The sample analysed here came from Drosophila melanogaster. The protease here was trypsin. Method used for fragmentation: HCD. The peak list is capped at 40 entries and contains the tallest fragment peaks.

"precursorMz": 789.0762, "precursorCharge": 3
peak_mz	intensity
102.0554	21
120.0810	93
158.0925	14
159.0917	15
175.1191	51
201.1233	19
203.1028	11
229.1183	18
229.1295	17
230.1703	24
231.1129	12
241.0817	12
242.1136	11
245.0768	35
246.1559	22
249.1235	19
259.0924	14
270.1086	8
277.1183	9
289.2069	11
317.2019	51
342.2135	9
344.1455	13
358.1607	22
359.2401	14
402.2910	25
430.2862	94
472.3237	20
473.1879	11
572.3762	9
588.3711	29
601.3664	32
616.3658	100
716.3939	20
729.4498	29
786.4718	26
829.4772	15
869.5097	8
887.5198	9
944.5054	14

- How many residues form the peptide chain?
  Residues: 18.

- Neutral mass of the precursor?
  Using (m/z − 1.00728) × 3, the mass is 2364.207 Da.

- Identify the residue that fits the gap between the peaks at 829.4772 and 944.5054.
  With a residue mass of 115.0269, aspartate (D) matches the gap of 115.0282.

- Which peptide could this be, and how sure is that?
  [TMT6plex]-SLWIGTEEFEDLDEIIAR
Assignment confidence: very strong

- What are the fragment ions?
  102.0554 = imm. E, 120.0810 = imm. F, 158.0925 = y_1-NH3, 159.0917 = imm. W, 175.1191 = y_1, 201.1233 = internal-DL-CO, 229.1183 = internal-DL, 229.1295 = y_2-NH3, 230.1703 = whole tag, 241.0817 = internal-EE-H2O, 245.0768 = internal-ED, 246.1559 = y_2, 249.1235 = internal-EF-CO, 259.0924 = internal-EE, 277.1183 = internal-EF, 289.2069 = a_1, 317.2019 = b_1, 342.2135 = y_3-NH3, 344.1455 = internal-DLD, 358.1607 = internal-EDL, 359.2401 = y_3, 402.2910 = a_2, 430.2862 = b_2, 472.3237 = y_4, 473.1879 = internal-EDLD, 588.3711 = a_3, 601.3664 = y_5, 616.3658 = b_3, 716.3939 = y_6, 729.4498 = b_4, 786.4718 = b_5, 829.4772 = y_7, 869.5097 = b_6-H2O, 887.5198 = b_6, 944.5054 = y_8

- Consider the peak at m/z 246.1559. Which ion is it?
  That peak, m/z 246.1559, is y_2: the last 2 residues (AR), charge 1+.

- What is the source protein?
  Transcription elongation factor SPT6 (Spt6, Q9W420), residues 1402 to 1419; number of other genes with the same peptide: 1.

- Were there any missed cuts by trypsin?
  Count: 0.

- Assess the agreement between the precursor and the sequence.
  The m/z should be 789.0757 in theory, so the error is +0.7 ppm.